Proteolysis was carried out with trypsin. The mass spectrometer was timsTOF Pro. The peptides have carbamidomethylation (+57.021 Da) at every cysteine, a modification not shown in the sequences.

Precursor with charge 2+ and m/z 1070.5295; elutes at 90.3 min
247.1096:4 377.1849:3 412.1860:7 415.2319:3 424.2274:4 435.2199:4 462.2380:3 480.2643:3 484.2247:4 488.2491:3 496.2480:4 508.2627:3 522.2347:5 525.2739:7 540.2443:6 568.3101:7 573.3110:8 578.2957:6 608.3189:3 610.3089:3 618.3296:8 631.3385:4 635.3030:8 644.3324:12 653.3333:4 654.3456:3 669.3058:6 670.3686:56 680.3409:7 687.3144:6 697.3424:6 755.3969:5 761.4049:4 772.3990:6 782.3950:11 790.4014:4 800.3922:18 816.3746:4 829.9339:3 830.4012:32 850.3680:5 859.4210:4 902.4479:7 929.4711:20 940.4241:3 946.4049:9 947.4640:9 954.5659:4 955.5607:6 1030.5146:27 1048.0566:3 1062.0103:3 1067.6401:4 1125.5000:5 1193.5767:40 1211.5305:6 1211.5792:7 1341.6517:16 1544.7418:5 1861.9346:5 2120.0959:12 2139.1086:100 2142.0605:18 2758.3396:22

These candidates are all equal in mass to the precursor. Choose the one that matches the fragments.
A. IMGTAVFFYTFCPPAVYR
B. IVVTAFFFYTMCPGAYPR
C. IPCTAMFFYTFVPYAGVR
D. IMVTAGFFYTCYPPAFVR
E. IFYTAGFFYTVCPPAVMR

Best fit: E
b and y ions matched: 2 for A, 0 for B, 0 for C, 2 for D and 13 for E.

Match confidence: 0.99
Explained peaks: 377.1849 [int TAGF] | 412.1860 [int FYT] | 424.2274 [b3] | 525.2739 [b4] | 573.3110 [y5] | 578.2957 [b5-H2O] | 653.3333 [b6] | 670.3686 [y6] | 772.3990 [a7] | 782.3950 [b7-H2O] | 800.3922 [b7] | 830.4012 [y7] | 929.4711 [y8] | 947.4640 [b8] | 1030.5146 [y9] | 1062.0103 [prec-NH3++] | 1193.5767 [y10] | 1211.5792 [b10] | 1544.7418 [y13]